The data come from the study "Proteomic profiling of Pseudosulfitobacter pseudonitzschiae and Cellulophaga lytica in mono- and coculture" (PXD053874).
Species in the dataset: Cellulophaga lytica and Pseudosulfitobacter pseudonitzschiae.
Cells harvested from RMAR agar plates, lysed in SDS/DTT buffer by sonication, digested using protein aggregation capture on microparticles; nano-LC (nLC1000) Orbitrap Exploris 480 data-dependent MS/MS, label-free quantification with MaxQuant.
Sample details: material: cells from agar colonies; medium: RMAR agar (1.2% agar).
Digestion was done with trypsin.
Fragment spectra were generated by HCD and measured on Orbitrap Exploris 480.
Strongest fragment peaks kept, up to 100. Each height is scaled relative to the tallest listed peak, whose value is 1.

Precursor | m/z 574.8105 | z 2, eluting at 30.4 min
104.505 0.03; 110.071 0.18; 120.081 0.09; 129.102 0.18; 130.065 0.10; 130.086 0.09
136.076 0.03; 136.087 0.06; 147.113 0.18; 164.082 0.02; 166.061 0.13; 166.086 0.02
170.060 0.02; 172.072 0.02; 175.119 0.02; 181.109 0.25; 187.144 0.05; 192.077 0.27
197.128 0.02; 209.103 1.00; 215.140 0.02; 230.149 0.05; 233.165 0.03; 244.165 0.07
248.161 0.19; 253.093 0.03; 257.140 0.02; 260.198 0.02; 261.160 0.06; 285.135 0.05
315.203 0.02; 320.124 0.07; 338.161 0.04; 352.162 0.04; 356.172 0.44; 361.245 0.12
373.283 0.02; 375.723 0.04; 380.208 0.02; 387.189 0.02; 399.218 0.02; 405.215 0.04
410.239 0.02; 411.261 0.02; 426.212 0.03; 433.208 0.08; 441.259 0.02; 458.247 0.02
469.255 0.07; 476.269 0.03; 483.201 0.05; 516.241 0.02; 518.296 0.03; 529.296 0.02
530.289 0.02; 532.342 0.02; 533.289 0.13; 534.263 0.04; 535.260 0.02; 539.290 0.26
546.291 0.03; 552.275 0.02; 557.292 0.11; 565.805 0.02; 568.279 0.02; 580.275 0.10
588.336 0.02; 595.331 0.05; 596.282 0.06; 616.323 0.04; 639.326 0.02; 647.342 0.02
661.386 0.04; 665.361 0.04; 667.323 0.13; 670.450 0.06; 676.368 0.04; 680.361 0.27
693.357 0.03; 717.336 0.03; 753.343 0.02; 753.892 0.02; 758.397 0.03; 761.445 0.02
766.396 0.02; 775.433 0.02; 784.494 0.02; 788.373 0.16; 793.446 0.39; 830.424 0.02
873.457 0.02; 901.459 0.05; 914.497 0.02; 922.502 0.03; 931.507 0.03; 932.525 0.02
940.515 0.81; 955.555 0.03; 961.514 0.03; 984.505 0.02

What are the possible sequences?
1. AHFLFGDITK: 99%

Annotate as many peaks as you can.
b2 = 209.103, y8 = 940.515, b3 = 356.172, y7 = 793.446, y6 = 680.361, y9^2 = 539.290, a2 = 181.109, y2 = 248.161, y1 = 147.113, immonium H = 110.071, y1-H2O = 129.102, b7 = 788.373, y5 = 533.289, y3 = 361.245, y1-NH3 = 130.086, immonium F = 120.081, internal-LFGD = 433.208, internal-FGD = 320.124, b4 = 469.255, internal-FL = 261.160, b8 = 901.459, internal-HF = 285.135, internal-IT-CO = 187.144, y2-H2O = 230.149, b5 = 616.323, b3-H2O = 338.161, y4 = 476.269, internal-FL-CO = 233.165, y8-H2O = 922.502, internal-GDIT = 387.189, y9-H2O^2 = 530.289, internal-IT = 215.140, p-H2O^2 = 565.805, y7-H2O = 775.433, a4 = 441.259, a8 = 873.457, internal-HF-CO = 257.140, internal-IT-H2O = 197.128
Probably co-isolated: KALESFLGNVEGSLKK [z=3] - b5 = 529.296, y5 = 532.342, y6 = 661.386, b6 = 676.368